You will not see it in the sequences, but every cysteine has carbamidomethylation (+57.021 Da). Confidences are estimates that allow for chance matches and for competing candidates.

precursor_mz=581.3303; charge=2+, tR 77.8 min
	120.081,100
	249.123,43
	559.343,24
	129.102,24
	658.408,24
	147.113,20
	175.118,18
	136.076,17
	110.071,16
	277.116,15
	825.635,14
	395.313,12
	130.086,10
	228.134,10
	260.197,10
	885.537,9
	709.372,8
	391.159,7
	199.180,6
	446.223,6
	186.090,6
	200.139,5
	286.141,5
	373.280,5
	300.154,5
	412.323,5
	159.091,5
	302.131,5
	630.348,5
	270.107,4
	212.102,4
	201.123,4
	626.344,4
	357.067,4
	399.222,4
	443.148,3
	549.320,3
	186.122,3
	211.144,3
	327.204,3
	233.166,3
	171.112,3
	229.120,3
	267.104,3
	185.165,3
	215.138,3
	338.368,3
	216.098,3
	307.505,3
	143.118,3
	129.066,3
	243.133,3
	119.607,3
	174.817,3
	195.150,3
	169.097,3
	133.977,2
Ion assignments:
F immonium	120.081
y1-H2O+	129.102
y1-NH3+	130.086
internal VA-CO	143.118
y1+	147.113
internal VA	171.112
internal NL-CO	200.139
internal NL	228.134
a2+	249.123
y2+	260.197
b2+	277.116
internal VAD	286.141
internal ADL	300.154
internal NLV	327.204
y3+	373.280
b3+	391.159
internal LVAD	399.222
y5+	559.343
y6+	658.408
y8+	885.537
Best candidate: FENLVADLIK 0.99
Modified residues: none | Error: +1.7 ppm | Intensity explained: 63% | Bond coverage: 7 of 9 | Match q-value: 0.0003 | Protein match: Heat shock protein cognate 5 (408605, A0A7M6ULL9) | Measured neutral mass: 1160.646 Da | Stretches of unproven order: F1-E2, A6-D7

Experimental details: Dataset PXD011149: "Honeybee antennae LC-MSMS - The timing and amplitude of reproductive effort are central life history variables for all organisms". Taxon: Apis mellifera. Peptides were generated by digestion with trypsin. Measured on Q Exactive.